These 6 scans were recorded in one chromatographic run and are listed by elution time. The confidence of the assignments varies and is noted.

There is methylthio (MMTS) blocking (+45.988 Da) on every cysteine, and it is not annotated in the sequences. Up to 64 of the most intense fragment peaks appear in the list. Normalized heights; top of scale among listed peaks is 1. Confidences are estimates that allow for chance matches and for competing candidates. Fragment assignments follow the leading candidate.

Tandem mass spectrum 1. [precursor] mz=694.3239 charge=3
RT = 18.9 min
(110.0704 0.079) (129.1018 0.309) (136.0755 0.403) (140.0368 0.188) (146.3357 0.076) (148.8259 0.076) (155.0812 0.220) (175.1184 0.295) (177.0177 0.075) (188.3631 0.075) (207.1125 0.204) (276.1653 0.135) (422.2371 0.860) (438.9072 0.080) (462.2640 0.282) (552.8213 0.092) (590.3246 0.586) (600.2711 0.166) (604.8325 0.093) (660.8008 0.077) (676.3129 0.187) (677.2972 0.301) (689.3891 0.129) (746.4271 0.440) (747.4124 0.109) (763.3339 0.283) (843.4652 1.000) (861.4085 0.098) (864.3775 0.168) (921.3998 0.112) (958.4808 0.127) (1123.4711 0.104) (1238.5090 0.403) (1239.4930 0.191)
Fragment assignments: 175.1184 (y1), 276.1653 (y2), 462.2640 (y4), 590.3246 (y5), 689.3891 (y6), 843.4652 (y8), 422.2371 (y8^2+), 958.4808 (y9), 600.2711 (b6), 763.3339 (b7), 864.3775 (b8), 921.3998 (b9), 155.0812 (internal PG), 136.0755 (immonium Y)
Shortlist:
* KANGNDYTGAEDPGVQSVTR as its M+2 isotope: 0.90
Monoisotopic mass: 2077.9665 Da
Bond coverage: 11 of 19
Observed mass: 2079.950 Da (M+2 peak)

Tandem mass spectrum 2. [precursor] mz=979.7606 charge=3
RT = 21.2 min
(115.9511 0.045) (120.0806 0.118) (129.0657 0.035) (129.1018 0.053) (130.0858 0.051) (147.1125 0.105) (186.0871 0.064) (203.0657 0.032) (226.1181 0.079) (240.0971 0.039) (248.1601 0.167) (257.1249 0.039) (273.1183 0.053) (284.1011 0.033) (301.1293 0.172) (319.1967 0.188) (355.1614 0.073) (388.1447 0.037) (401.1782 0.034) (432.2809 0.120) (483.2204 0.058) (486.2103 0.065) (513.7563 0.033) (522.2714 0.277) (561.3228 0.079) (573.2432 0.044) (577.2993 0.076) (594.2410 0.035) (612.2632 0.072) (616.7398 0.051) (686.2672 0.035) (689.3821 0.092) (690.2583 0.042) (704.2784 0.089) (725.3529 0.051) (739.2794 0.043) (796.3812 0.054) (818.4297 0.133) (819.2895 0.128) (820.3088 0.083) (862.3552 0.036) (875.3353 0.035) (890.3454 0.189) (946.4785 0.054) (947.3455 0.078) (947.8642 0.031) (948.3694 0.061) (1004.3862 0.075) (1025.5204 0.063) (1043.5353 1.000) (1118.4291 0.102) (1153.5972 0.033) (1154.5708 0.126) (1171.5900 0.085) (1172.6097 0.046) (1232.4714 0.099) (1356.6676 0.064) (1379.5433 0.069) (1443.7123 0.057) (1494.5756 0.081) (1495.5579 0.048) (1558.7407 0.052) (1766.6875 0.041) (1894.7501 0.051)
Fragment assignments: none made
Shortlist: none found
Observed mass: 2936.260 Da

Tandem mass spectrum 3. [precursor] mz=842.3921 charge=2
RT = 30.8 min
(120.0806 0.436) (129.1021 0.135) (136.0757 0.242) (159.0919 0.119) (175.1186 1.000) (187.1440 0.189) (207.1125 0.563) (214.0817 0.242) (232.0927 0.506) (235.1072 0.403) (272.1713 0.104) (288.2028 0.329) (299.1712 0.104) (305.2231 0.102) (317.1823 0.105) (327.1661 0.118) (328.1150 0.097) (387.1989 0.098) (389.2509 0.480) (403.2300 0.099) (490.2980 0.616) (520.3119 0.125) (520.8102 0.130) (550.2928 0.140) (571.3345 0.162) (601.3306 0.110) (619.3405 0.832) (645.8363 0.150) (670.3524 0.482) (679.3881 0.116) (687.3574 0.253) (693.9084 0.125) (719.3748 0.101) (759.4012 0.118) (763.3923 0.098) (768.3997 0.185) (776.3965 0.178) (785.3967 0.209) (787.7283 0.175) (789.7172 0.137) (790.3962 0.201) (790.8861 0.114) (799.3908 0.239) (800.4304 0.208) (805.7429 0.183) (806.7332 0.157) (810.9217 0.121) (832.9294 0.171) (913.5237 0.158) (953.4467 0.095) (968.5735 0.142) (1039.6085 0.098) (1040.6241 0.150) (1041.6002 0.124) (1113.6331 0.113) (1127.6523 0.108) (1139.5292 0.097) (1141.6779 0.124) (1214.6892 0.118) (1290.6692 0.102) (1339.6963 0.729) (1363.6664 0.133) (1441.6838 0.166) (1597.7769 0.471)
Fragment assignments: 175.1186 (y1), 387.1989 (y3), 953.4467 (y8), 1139.5292 (y9), 187.1440 (a2), 120.0806 (immonium F), 136.0757 (immonium Y), 159.0919 (immonium W)
Shortlist:
* TLDAGSWFNAAYPDR: 0.35
Observed mass: 1682.770 Da

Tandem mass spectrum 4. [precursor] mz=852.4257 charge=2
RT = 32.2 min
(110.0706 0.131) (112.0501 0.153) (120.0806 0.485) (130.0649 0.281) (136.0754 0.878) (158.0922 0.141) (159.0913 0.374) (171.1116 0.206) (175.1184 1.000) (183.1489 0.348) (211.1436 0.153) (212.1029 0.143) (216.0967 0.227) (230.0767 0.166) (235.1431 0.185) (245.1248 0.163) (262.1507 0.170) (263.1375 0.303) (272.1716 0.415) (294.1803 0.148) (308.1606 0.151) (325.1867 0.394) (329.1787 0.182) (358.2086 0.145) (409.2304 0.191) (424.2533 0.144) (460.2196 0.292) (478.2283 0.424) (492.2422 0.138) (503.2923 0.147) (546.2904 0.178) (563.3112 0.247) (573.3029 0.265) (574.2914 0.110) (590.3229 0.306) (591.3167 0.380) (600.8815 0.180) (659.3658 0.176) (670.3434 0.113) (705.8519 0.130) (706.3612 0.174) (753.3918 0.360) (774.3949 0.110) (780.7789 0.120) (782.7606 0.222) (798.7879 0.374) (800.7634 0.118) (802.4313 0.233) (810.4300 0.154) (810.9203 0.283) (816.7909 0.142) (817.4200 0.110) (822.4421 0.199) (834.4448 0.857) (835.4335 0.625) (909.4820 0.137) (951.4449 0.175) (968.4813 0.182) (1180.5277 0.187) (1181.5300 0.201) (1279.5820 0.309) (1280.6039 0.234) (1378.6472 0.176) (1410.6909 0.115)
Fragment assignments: 175.1184 (y1), 951.4449 (y8), 1180.5277 (y10), 1279.5820 (y11), 1378.6472 (y12), 212.1029 (b2), 325.1867 (b3), 424.2533 (b4), 158.0922 (y1-NH3), 308.1606 (b3-NH3), 120.0806 (immonium F), 1181.5300 (y10 isotope)
Shortlist:
* NPIVVNDCPGFLVNR as its M+1 isotope: 0.80
Observed mass: 1702.837 Da (M+1 peak)

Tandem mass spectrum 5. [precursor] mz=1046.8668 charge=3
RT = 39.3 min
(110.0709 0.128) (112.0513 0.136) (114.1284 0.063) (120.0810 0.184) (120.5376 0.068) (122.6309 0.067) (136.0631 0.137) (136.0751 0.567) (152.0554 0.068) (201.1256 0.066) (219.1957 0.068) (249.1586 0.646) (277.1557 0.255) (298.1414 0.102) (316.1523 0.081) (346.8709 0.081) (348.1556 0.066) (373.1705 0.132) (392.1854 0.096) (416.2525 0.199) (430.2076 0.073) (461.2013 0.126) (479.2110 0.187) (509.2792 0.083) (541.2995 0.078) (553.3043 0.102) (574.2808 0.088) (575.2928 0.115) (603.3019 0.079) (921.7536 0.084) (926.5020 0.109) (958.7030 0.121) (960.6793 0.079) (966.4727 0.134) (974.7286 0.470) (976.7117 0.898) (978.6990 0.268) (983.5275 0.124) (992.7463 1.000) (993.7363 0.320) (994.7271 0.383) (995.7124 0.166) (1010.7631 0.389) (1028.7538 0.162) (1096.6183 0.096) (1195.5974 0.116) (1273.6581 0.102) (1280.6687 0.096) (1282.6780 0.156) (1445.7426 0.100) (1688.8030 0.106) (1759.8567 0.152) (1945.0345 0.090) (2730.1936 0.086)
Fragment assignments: 416.2525 (y4), 553.3043 (y5), 926.5020 (y8), 983.5275 (y9), 1096.6183 (y10), 1282.6780 (y12), 1445.7426 (y13), 1273.6581 (y24^2+), 277.1557 (b2), 392.1854 (b3), 479.2110 (b4), 201.1256 (y2-NH3), 461.2013 (b4-H2O), 574.2808 (b5-H2O), 249.1586 (a2), 298.1414 (internal IDS-H2O), 316.1523 (internal IDS), 348.1556 (internal AEF), 373.1705 (internal DSIG), 110.0709 (immonium H), 120.0810 (immonium F), 136.0751 (immonium Y)
Shortlist:
* YIDSIGVAEFVALADKYADLGPLYHPTAK as its M+1 isotope: 0.90
Monoisotopic mass: 3136.6121 Da
Bond coverage: 11 of 28
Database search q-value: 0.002
Observed mass: 3137.579 Da (M+1 peak)

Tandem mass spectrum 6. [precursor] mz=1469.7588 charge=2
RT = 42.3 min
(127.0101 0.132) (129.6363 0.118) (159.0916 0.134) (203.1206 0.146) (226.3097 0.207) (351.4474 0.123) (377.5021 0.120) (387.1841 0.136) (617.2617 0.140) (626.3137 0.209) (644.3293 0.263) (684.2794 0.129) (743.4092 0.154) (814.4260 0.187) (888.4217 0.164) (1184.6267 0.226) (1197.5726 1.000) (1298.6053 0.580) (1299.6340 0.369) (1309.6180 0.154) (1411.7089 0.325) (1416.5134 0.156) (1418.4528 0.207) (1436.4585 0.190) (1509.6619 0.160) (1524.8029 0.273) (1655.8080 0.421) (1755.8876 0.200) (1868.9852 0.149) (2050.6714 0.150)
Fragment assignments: 1197.5726 (y10), 1298.6053 (y11), 1411.7089 (y12), 1524.8029 (y13), 1655.8080 (y14), 644.3293 (b7), 814.4260 (b9), 1184.6267 (b13), 626.3137 (b7-H2O), 387.1841 (internal TDVA)
Shortlist:
* VTDVASAVAAADLVMILTPDEFQSALYK: 0.90
Monoisotopic mass: 2937.5045 Da
Precursor error: -0.5 ppm
Bond coverage: 8 of 27
Observed mass: 2937.503 Da

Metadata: The digesting enzyme was trypsin. Tandem mass spectra were obtained on Orbitrap Exploris 480 by means of HCD fragmentation.